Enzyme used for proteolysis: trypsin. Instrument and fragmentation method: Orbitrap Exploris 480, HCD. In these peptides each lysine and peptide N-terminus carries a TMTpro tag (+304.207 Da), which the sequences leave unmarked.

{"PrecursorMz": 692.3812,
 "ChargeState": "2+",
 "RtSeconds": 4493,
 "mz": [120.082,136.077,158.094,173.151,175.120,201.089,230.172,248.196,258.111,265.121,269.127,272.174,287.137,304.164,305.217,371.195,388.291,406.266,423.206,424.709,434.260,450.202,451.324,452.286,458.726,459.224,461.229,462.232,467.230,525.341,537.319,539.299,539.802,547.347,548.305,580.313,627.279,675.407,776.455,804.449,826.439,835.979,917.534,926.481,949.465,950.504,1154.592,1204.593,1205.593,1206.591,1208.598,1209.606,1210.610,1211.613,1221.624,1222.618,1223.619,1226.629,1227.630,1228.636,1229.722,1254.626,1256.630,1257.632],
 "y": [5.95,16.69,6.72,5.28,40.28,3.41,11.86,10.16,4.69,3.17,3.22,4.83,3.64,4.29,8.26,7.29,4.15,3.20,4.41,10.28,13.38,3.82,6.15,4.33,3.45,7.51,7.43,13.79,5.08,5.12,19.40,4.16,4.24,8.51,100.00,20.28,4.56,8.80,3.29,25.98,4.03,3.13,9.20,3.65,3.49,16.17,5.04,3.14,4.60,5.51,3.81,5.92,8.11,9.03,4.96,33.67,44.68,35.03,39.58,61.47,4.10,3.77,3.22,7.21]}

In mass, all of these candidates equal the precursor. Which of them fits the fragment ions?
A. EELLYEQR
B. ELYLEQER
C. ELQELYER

Best fit: C
Number of matched b and y ions: 3 for A, 5 for B and 10 for C.

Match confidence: 0.99
Assignments: 136.08 imm Y | 158.09 y1-NH3 | 175.12 y1 | 287.14 y2-NH3 | 304.16 y2 | 305.22 intact tag | 371.20 internal-LQE | 406.27 a1 | 434.26 b1 | 450.20 y3-NH3 | 467.23 y3 | 547.35 b2 | 580.31 y4 | 675.41 b3 | 776.46 a4 | 804.45 b4 | 917.53 b5 | 950.50 y7